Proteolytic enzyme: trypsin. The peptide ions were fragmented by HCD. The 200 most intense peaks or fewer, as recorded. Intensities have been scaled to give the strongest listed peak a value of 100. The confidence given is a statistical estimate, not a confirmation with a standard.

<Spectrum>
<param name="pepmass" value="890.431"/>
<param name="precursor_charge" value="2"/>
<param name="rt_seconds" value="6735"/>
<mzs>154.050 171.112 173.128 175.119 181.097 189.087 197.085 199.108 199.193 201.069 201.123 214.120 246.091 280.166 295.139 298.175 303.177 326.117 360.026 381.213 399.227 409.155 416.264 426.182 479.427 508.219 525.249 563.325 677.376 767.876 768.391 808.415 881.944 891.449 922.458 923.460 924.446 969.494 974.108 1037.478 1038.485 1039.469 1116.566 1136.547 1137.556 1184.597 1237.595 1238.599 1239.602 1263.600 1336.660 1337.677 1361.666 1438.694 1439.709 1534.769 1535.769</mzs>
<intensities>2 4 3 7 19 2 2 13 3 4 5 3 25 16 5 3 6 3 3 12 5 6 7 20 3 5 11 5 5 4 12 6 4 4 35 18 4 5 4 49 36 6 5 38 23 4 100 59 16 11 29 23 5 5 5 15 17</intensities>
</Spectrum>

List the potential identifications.
* MNPTVTVDNMNFIQR: almost certain

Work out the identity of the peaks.
175.119 -> y1, 303.177 -> y2, 416.264 -> y3, 563.325 -> y4, 677.376 -> y5, 808.415 -> y6, 922.458 -> y7, 1037.478 -> y8, 1136.547 -> y9, 1237.595 -> y10, 1336.660 -> y11, 1534.769 -> y13, 767.876 -> y13 2+, 246.091 -> b2, 399.227 -> y3-NH3, 326.117 -> b3-NH3, 426.182 -> b4-H2O, 525.249 -> b5-H2O, 171.112 -> int(PT-CO), 173.128 -> int(TV-CO), 181.097 -> int(PT-H2O), 199.108 -> int(PT), 201.123 -> int(TV), 280.166 -> int(PTV-H2O), 298.175 -> int(PTV), 923.460 -> y7 isotope, 1038.485 -> y8 isotope, 1137.556 -> y9 isotope, 1238.599 -> y10 isotope, 1239.602 -> y10 2nd isotope, 1535.769 -> y13 isotope